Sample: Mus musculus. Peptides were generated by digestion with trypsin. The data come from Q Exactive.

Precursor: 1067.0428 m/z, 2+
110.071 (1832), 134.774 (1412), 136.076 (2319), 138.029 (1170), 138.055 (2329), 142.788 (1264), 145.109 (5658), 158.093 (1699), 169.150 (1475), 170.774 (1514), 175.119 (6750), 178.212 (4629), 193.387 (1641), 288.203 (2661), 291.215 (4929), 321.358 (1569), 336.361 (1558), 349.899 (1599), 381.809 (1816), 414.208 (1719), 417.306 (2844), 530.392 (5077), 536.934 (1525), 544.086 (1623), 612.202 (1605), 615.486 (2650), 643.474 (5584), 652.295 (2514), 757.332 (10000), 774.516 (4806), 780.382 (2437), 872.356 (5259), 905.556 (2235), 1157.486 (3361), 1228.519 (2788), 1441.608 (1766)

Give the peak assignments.
imm. Y = 136.076 | intact tag = 145.109 | y1-NH3 = 158.093 | y1 = 175.119 | b1 = 417.306 | b2 = 530.392 | b3 = 643.474 | y6 = 757.332 | b4 = 774.516 | y7 = 872.356 | b5 = 905.556 | y10 = 1157.486 | y11 = 1228.519

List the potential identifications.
{"[iTRAQ4plex]-K[iTRAQ4plex]LLMMAGIDDC[Carbamidomethyl]YTSAR": "firm"}

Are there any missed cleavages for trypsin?
Yes; the enzyme missed 1, after K1.

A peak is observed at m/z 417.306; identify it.
Ion: b1. m/z: 417.306. Corresponds to the first residue (K), charge 1+.

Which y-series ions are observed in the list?
y1, y6, y7, y10 and y11.